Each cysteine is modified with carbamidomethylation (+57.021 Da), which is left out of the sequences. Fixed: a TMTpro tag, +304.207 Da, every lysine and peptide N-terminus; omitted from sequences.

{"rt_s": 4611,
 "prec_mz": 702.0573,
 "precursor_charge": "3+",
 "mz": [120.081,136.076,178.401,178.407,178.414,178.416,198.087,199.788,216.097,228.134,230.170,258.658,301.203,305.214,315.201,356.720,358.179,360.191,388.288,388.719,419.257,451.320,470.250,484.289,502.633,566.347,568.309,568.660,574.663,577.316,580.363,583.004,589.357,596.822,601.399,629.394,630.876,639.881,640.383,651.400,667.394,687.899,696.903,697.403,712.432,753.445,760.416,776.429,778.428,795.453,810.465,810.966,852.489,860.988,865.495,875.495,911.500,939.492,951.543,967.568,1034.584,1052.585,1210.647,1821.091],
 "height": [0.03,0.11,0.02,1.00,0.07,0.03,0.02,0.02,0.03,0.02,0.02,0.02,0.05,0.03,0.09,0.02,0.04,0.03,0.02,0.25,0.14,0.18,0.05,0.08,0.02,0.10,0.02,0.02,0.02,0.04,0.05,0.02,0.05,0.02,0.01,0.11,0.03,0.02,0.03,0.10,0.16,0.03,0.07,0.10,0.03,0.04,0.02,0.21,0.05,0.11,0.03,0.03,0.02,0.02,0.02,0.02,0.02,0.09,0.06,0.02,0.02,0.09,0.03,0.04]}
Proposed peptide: NPLM[Oxidation]YLTGVQTDK, 99%
Molecular formula: C81[13C]14H156N18[15N]4O28S | Calculated monoisotopic mass: 2103.1531 Da | Mass error: -1.4 ppm | Share of listed intensity explained: 37% | Backbone bonds with an ion: 11 of 12 | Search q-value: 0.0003 | Protein: Integrin alpha-2 (ITGA2, P17301) | Position in protein: 1001-1013 | Species: Homo sapiens
Annotated peaks: imm. Y 136.076; intact tag 305.214; int. PLM[Oxidation] 358.179; b1+ 419.257; y1+ 451.320; y2+ 566.347; a3+ 601.399; b3+ 629.394; y3+ 667.394; b4-CH4SO+ 712.432; b4+ 776.429; y4-NH3+ 778.428; y4+ 795.453; b5-CH4SO+ 875.495; a5+ 911.500; b5+ 939.492; y6+ 951.543; b6+ 1052.585; b8+ 1210.647

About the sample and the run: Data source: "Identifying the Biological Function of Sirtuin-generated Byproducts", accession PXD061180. The sample under study is from Homo sapiens. Sample details: strain: HCT116; material: cell lysate; extract: soluble fraction after 48-58 °C heat gradient; multiplexed treatments: water control, O-acetyl-ADP-ribose, ADP-ribose, nicotinamide, NAD, AMP (1 mM each). For digestion, trypsin was used. These are HCD spectra acquired on Orbitrap Fusion Lumos.